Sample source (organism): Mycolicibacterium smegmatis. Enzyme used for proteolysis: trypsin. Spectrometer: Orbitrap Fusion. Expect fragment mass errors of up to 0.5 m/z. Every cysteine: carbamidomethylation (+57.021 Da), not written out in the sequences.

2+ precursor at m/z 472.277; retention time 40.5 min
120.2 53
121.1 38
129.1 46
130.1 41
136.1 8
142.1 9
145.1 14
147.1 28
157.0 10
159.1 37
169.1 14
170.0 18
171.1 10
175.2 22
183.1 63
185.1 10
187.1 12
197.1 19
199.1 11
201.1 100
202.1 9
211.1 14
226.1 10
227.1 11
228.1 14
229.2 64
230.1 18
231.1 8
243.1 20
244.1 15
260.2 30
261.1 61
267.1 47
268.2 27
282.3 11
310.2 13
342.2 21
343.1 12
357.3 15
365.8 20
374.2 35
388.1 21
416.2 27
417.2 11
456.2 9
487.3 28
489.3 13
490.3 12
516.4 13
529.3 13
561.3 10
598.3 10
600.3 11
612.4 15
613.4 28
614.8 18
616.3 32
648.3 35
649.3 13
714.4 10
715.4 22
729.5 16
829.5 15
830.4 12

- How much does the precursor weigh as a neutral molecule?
  942.539 Da, obtained as 2 × (m/z − 1.00728).

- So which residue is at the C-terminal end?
  Lysine, symbol K.

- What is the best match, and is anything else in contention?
  EVVEILNK (99%)

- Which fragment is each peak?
  129.1: y(1)-H2O
147.1: y(1)
201.1: a(2)
211.1: b(2)-H2O
229.2: b(2)
243.1: y(2)-H2O
261.1: y(2)
310.2: b(3)-H2O
374.2: y(3)
487.3: y(4)
598.3: y(5)-H2O
616.3: y(5)
715.4: y(6)

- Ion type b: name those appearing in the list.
  b2.

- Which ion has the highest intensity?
  m/z 201.1 = a(2); the first 2 residues (EV), charge 1+, minus CO.